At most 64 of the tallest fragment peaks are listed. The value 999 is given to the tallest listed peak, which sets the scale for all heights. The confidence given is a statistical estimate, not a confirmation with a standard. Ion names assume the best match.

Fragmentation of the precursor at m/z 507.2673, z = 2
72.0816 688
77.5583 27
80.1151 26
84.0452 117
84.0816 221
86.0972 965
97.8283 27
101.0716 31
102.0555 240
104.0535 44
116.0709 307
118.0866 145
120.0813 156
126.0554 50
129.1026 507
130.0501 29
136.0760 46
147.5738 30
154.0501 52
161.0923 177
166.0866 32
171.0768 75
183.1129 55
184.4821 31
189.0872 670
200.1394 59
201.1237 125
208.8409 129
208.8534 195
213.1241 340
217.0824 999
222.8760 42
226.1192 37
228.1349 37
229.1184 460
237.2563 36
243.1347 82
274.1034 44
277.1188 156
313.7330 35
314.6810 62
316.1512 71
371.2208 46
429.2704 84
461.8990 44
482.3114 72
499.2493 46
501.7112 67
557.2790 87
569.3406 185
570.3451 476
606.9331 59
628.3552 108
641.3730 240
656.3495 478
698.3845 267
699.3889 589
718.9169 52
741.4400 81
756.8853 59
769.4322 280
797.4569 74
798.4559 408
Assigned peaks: 116.0709 [y1 +P]; 213.1241 [y2 +P]; 482.3114 [y4 +LR]; 569.3406 [y5 +S]; 698.3845 [y6 +E]; 797.4569 [y7 +V]; 217.0824 [b2 +SE]; 316.1512 [b3 +V]; 189.0872 [a2]; 183.1129 [int. SL-H2O]; 201.1237 [int. SL]; 229.1184 [int. EV]; 72.0816 [V immonium]; 84.0452 [E-H2O immonium]; 86.0972 [L/I immonium]; 102.0555 [E immonium]
Leading candidate: SEVESLRPP
Posterior probability: 0.99
Mods: none
Mass error: +1.1 ppm
Intensity explained: 49%
Cleavages seen: 6 of 8
From protein: Intermembrane lipid transfer protein VPS13A (VPS13A, Q96RL7)
Protein's organism: Homo sapiens
Neutral mass: 1012.520 Da
Stretches of unproven order: S1-E2, L6-R7

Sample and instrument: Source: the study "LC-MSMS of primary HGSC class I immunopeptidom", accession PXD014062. Source species: Homo sapiens. Tumor homogenized in CHAPS lysis buffer; MHC class I peptides immunoprecipitated with W6/32 antibody beads, dried; nano-LC C18 56-min gradient on Q Exactive HF, data-dependent top-20 MS/MS. Sample conditions: material: ovarian tumor tissue; clinical group: high-grade serous ovarian carcinoma; extract: MHC class I immunoprecipitated peptides (W6/32). Take into account that no protease digestion was applied to these peptides. Spectrometer: Q Exactive HF.